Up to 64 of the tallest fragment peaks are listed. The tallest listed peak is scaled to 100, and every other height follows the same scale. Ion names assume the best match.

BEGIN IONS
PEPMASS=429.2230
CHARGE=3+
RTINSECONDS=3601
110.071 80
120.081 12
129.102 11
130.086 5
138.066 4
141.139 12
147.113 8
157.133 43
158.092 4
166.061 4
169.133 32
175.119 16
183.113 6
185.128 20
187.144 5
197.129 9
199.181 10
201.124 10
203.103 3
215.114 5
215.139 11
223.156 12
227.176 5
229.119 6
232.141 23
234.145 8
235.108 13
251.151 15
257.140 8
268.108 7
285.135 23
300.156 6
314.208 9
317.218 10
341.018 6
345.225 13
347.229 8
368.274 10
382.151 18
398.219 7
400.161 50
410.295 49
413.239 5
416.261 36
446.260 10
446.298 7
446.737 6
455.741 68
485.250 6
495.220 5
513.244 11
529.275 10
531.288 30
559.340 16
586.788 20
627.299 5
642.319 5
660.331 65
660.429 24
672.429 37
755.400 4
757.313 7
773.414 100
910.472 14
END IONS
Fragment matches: 175.119 = y1, 232.141 = y2, 345.225 = y3, 416.261 = y4, 531.288 = y5, 660.331 = y6, 773.414 = y7, 910.472 = y8, 455.741 = y8 2+, 529.275 = y9 2+, 586.788 = y10 2+, 229.119 = b2, 513.244 = b4, 158.092 = y1-NH3, 215.114 = y2-NH3, 257.140 = y5-H2O 2+, 642.319 = y6-H2O, 755.400 = y7-H2O, 446.737 = y8-H2O 2+, 201.124 = a2, 485.250 = a4, 157.133 = int. AI-CO, 185.128 = int. AI, 223.156 = int. HL-CO, 251.151 = int. HL, 285.135 = int. FH, 300.156 = int. DAI, 398.219 = int. FHL, 400.161 = int. DFH, 495.220 = int. HLED, 110.071 = imm(H), 120.081 = imm(F)
Sequence: IDFHLEDAIGR
Confidence in the match: very high, 99%
Modified residues: none
Formula: C57H88N16O18
Calculated monoisotopic mass: 1284.6463 Da
Intensity explained: 66%
Residues whose order the peaks leave open: none

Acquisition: Proteins were subjected to digestion with trypsin. Mass spectrometer Orbitrap Exploris 480, fragmentation HCD.